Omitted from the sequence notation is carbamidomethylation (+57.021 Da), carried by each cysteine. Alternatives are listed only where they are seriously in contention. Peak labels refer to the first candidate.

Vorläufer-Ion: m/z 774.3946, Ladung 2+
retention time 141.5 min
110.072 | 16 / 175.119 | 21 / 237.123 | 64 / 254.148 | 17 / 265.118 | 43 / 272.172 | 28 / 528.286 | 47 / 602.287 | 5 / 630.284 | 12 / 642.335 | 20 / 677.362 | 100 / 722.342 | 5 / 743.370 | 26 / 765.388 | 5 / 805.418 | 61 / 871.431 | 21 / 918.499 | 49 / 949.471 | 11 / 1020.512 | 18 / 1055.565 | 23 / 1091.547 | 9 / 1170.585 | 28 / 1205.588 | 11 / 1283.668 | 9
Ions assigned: 175.119 y1 | 677.362 y5 | 805.418 y6 | 918.499 y7 | 1055.565 y8 | 528.286 y8^2 | 1170.585 y9 | 1283.668 y10 | 642.335 y10^2 | 265.118 b2 | 630.284 b5 | 743.370 b6 | 871.431 b7 | 237.123 a2 | 765.388 parent-H2O^2 | 110.072 imm H
Leading candidate: TYLDHLQPEYLR (prob. 99%)
Modified residues: none
Elemental formula: C71H106N18O21
Theoretical neutral mass: 1546.7780 Da
Precursor mass error: -2.2 ppm
Bond coverage: 7 of 11
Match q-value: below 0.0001
Neutral mass: 1546.775 Da

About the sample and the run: Sample: Pseudomonas putida KT2440. Sample details: strain: PaW85 (KT2440 isogenic); material: whole cells; genotype: wild type; medium: M9 glucose + casamino acids; time: mid-log phase. The digesting enzyme was trypsin. Run on LTQ Orbitrap XL.